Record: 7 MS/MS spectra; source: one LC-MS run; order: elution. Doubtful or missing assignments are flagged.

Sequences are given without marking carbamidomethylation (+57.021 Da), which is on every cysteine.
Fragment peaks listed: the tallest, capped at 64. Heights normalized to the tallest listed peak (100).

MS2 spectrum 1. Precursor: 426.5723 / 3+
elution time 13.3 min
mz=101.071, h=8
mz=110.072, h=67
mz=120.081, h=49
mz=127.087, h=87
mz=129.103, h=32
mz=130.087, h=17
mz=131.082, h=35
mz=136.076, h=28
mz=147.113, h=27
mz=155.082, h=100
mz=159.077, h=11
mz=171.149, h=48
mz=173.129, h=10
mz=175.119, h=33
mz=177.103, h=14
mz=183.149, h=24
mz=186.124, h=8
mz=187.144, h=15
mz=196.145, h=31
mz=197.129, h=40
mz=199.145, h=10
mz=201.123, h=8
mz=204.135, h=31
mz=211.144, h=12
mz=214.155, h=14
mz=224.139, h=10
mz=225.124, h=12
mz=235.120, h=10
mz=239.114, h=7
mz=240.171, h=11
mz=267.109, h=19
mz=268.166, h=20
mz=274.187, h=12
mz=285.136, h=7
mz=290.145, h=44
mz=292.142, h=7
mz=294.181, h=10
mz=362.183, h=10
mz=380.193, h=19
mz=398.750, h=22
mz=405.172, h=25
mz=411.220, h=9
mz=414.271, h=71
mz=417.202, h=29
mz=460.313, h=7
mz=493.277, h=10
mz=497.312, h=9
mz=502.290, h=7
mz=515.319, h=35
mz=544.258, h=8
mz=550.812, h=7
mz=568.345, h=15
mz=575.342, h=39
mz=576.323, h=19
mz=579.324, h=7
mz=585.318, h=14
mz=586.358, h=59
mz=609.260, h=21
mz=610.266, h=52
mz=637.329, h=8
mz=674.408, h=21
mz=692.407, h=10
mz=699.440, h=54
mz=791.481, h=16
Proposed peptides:
- HEIITVGPHFK - 80%
Peak labels:
- 147.113: y1
- 294.181: y2
- 585.318: y5
- 267.109: b2
- 380.193: b3
- 493.277: b4
- 129.103: y1-H2O
- 130.087: y1-NH3
- 362.183: b3-H2O
- 239.114: a2
- 110.072: immonium H
- 120.081: immonium F

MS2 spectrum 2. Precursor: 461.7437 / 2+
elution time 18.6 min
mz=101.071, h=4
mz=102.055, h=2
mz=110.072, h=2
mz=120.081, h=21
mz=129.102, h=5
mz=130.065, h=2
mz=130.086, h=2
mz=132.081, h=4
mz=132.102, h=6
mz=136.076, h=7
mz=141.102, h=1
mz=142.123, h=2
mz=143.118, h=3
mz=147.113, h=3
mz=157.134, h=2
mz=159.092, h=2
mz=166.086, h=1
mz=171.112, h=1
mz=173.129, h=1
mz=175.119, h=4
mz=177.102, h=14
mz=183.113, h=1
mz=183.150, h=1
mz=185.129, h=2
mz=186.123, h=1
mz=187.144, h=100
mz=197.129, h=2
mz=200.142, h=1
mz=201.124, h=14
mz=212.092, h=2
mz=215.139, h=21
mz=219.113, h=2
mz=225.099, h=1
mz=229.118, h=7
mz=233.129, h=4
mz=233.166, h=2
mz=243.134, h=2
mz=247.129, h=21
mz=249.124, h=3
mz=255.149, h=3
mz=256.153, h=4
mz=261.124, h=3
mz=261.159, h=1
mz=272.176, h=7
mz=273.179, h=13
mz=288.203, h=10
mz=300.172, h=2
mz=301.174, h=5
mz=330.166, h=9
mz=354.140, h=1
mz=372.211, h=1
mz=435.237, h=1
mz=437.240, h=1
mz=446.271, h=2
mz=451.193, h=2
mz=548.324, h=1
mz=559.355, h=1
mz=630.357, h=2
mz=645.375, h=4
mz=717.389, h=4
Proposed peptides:
- FEPLYPR selected as M+1 - 85%
Peak labels:
- 175.119: y1
- 272.176: y2
- 435.237: y3
- 548.324: y4
- 645.375: y5
- 255.149: y2-NH3
- 249.124: a2
- 102.055: immonium E
- 120.081: immonium F
- 136.076: immonium Y

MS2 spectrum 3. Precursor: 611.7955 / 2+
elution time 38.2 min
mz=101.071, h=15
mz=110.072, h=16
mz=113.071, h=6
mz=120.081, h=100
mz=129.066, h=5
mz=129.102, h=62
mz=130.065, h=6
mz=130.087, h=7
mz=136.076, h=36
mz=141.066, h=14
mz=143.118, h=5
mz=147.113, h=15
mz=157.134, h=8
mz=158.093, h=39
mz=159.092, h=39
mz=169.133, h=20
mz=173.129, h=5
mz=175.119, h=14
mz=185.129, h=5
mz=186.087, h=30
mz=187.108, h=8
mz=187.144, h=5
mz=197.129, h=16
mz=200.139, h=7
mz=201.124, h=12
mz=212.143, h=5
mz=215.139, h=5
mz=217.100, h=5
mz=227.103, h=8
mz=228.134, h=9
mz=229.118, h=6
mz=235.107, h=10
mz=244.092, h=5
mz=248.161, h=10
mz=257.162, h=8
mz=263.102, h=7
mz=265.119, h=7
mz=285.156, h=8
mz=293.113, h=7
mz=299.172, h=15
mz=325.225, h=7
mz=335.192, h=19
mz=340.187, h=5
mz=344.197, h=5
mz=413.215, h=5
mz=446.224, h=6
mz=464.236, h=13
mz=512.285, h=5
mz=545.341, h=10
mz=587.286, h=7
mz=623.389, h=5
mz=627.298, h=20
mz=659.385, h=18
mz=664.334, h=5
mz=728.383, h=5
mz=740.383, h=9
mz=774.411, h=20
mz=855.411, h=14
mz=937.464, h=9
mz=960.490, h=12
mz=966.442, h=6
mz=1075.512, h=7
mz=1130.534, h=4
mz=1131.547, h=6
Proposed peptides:
- FDWDNGTLVR - 99%
Peak labels:
- 175.119: y1
- 545.341: y5
- 659.385: y6
- 774.411: y7
- 960.490: y8
- 1075.512: y9
- 263.102: b2
- 158.093: y1-NH3
- 257.162: y2-NH3
- 235.107: a2
- 120.081: immonium F
- 159.092: immonium W

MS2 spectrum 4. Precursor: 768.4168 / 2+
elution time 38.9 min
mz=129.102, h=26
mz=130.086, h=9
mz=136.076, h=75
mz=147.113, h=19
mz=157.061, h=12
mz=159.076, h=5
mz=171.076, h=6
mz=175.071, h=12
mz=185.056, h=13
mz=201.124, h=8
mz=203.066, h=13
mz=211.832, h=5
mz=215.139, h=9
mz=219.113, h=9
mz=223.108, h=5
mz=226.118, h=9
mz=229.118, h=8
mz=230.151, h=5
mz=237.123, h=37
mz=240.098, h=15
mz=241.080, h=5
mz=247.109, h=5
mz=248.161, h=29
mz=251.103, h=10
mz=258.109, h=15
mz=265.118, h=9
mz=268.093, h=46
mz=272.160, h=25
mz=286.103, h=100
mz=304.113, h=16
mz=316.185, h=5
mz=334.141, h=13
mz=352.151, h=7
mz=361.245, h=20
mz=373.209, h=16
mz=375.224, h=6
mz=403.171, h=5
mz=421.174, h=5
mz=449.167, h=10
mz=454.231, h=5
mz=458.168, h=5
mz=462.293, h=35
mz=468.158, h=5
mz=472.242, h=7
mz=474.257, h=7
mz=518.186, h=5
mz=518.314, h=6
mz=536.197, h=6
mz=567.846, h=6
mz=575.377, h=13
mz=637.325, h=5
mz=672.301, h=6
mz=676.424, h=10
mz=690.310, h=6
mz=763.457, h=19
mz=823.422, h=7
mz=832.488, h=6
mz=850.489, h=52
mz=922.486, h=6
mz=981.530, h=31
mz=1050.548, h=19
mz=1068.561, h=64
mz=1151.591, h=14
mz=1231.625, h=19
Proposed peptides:
- TGLITGAVSVYTPEK - 99%
Peak labels:
- 147.113: y1
- 373.209: y3
- 474.257: y4
- 637.325: y5
- 823.422: y7
- 922.486: y8
- 1050.548: y10
- 1151.591: y11
- 159.076: b2
- 272.160: b3
- 129.102: y1-H2O
- 130.086: y1-NH3
- 136.076: immonium Y

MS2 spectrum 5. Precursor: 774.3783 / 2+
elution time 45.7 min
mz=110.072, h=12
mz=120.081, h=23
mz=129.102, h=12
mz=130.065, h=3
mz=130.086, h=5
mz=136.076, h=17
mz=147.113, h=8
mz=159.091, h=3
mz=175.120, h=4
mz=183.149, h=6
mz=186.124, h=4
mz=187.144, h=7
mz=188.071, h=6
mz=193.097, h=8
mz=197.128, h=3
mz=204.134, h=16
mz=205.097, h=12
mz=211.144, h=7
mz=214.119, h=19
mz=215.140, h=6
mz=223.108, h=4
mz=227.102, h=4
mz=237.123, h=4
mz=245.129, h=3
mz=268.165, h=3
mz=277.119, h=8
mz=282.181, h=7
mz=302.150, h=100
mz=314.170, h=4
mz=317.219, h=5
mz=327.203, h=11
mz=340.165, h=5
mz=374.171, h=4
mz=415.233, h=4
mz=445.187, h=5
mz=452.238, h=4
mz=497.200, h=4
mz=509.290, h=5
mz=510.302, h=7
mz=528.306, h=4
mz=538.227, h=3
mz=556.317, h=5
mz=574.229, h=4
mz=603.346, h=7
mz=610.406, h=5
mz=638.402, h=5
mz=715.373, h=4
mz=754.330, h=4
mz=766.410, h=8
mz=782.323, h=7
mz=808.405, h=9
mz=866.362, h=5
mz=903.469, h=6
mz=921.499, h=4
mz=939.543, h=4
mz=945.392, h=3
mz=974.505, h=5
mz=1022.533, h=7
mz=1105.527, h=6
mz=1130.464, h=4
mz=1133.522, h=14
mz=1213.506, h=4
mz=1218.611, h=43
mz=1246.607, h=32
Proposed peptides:
- YSNEDTRPVALPW - 70%
Peak labels:
- 205.097: y1
- 302.150: y2
- 415.233: y3
- 939.543: y8
- 866.362: b7
- 1133.522: b10
- 1246.607: b11
- 223.108: a2
- 1105.527: a10
- 1218.611: a11
- 268.165: internal PVA
- 282.181: internal ALP
- 136.076: immonium Y
- 159.091: immonium W

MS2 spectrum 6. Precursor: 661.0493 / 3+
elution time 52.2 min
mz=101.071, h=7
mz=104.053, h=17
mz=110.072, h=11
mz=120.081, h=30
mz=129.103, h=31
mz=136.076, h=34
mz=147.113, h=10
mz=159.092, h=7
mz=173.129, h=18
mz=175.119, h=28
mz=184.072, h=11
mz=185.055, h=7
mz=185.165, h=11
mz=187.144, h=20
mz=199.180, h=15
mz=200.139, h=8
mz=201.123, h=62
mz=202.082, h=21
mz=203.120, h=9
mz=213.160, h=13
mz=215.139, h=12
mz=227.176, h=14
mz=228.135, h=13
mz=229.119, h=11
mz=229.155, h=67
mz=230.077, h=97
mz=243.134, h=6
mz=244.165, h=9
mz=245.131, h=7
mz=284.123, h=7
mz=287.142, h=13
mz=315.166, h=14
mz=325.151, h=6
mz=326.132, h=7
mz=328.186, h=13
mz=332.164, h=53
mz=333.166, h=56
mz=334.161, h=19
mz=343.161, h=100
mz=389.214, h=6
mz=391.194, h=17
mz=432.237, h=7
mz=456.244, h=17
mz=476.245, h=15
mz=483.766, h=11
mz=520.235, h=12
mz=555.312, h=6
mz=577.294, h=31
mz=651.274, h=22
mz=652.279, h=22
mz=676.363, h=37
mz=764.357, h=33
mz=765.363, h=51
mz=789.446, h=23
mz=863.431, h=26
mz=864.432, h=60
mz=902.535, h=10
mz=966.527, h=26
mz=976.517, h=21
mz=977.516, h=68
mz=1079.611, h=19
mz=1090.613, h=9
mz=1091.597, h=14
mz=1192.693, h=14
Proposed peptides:
- KPTLGPLGSDILIVTSNQK - 90%
Peak labels:
- 147.113: y1
- 389.214: y3
- 476.245: y4
- 577.294: y5
- 676.363: y6
- 789.446: y7
- 902.535: y8
- 966.527: b10
- 483.766: b10 2+
- 1079.611: b11
- 1192.693: b12
- 129.103: y1-H2O
- 101.071: immonium Q

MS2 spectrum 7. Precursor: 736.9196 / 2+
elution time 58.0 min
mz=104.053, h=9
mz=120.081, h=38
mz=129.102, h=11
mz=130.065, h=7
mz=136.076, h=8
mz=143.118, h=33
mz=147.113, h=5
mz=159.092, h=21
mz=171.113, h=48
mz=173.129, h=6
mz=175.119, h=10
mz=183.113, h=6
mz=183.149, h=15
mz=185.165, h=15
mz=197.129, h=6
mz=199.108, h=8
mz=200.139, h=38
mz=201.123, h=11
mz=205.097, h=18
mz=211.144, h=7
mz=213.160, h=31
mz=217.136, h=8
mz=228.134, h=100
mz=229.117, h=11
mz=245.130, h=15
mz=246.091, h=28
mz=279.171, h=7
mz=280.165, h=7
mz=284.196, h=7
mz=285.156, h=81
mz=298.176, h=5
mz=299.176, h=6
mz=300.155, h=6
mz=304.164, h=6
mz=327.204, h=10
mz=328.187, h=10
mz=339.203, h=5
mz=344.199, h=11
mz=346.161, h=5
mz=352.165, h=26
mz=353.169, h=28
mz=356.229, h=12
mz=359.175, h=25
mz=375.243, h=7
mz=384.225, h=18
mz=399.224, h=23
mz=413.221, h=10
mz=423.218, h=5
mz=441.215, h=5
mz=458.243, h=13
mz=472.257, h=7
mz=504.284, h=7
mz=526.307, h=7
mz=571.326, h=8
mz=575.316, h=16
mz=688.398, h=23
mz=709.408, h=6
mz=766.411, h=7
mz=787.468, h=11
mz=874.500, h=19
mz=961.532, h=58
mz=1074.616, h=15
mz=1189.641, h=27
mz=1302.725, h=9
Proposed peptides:
- AVIDISSVLAESIR - 99%
Peak labels:
- 175.119: y1
- 575.316: y5
- 688.398: y6
- 787.468: y7
- 874.500: y8
- 961.532: y9
- 1074.616: y10
- 1189.641: y11
- 1302.725: y12
- 171.113: b2
- 284.196: b3
- 399.224: b4
- 143.118: a2
- 328.187: internal VID

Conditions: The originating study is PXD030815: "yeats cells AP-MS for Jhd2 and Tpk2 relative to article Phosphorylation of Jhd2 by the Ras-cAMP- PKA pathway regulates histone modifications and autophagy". The biological source of the sample is Saccharomyces cerevisiae. The study asks how glucose availability, via the Ras-cAMP-PKA pathway, regulates histone H3K4 trimethylation through phosphorylation of the demethylase Jhd2 by the PKA subunit Tpk2. Affinity purification-mass spectrometry of tagged Jhd2 and Tpk2 from yeast was used to find interacting proteins and to map Jhd2 phosphorylation sites (S321, S340). Sample conditions: material: affinity-purified protein complexes from cell lysate; medium: YPD rich medium; time: grown to OD600 1.0; extract: anti-FLAG or IgG bead affinity purification, on-bead trypsin digest. The proteins were cleaved with trypsin. MS instrument: Q Exactive HF | fragmentation: HCD.